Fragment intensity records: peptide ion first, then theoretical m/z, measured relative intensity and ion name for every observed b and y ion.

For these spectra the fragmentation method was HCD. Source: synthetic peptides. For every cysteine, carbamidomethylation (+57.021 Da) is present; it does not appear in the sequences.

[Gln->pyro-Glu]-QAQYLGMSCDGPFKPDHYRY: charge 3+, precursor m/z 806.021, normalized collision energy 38
    183.076	110 b2+
    311.135	1000 b3+
    338.182	50 y2+
    474.198	110 b4+
    489.743	20 y7++
    501.246	40 y3+
    638.305	360 y4+
    640.315	100 y10++
    753.331	30 y5+
    777.843	20 y12++
    821.359	40 y13++
    832.366	20 b15++
    850.384	440 y6+
    915.390	40 y15++
    971.932	20 y16++
    978.479	70 y7+
    1125.548	30 y8+
    1222.600	60 y9+
    1279.622	100 y10+
    1394.649	20 y11+

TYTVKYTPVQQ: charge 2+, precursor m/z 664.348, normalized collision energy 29
    147.076	1000 y1+
    265.118	370 b2+
    275.135	400 y2+
    366.166	170 b3+
    374.203	20 y3+
    429.224	20 b7++
    465.234	70 b4+
    471.256	480 y4+
    477.750	80 b8++
    527.284	50 b9++
    572.304	100 y5+
    591.314	80 b10++
    593.329	170 b5+
    735.367	20 y6+
    756.393	200 b6+
    857.440	480 b7+
    863.462	130 y7+
    954.493	40 b8+
    962.531	120 y8+
    1053.562	460 b9+
    1063.578	380 y9+
    1181.620	210 b10+

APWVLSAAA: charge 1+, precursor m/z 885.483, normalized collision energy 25
    169.097	50 b2+
    319.161	20 y4+
    355.176	390 b3+
    432.245	60 y5+
    454.245	910 b4+
    531.314	120 y6+
    567.329	980 b5+
    654.361	480 b6+
    717.393	50 y7+
    725.398	890 b7+
    796.435	1000 b8+
    814.446	70 y8+

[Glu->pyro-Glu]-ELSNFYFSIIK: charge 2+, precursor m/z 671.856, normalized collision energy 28
    147.113	240 y1+
    225.123	110 b2+
    260.197	300 y2+
    312.155	110 b3+
    373.281	90 y3+
    426.198	260 b4+
    459.260	40 y7++
    460.313	360 y4+
    573.267	690 b5+
    607.381	730 y5+
    736.330	140 b6+
    770.445	1000 y6+
    917.513	440 y7+
    1031.556	100 y8+
    1118.588	30 y9+

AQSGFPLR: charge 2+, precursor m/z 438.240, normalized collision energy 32
    175.119	90 y1+
    200.103	200 b2+
    287.135	20 b3+
    385.256	250 y3+
    532.324	40 y4+
    589.346	190 y5+
    676.378	1000 y6+